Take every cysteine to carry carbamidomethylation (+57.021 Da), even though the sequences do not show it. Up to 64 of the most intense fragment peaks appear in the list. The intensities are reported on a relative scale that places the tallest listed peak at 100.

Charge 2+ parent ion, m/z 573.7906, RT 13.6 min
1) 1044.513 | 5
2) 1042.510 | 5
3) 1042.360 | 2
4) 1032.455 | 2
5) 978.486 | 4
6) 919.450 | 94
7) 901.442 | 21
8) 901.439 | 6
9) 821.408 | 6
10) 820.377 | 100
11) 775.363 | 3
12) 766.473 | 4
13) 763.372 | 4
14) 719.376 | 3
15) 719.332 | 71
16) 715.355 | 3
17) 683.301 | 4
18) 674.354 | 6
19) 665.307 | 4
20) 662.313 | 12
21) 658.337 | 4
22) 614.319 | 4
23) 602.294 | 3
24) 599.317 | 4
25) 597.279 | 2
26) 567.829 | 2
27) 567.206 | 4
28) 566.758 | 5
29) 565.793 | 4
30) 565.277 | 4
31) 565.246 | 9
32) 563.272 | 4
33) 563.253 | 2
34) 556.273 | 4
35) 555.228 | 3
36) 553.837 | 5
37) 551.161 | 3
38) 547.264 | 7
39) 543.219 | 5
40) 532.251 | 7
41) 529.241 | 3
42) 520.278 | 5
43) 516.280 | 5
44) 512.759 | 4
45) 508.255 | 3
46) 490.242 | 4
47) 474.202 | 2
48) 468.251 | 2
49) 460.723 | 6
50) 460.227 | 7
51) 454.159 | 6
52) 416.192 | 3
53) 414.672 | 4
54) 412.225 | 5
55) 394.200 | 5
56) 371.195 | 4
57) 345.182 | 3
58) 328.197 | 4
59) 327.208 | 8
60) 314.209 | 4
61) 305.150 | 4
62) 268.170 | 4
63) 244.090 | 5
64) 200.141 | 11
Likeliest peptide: NIVTGETQER
Conf.: 99%
Monoisotopic mass: 1145.5677 Da
Precursor mass error: -0.9 ppm
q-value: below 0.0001
Protein match: Thioredoxin reductase (trxB, Q57C14)
Precursor neutral mass: 1145.567 Da
Annotated peaks:
* 200.141 = a2
* 314.209 = IVT internal
* 327.208 = b3
* 460.227 = y8^2
* 468.251 = b5-17
* 508.255 = y9-17^2
* 565.277 = p-17^2
* 597.279 = b6-17
* 614.319 = b6
* 662.313 = y5
* 715.355 = b7
* 719.332 = y6
* 820.377 = y7
* 901.439 = y8-18
* 919.450 = y8

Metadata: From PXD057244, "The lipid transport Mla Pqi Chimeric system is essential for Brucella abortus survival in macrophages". Sample origin: Brucella abortus. Sample conditions: material: cell lysate; extract: Strep-tag affinity pull-down of MpcA (MagStrep XT beads). enzyme=trypsin. The instrument used was timsTOF Pro.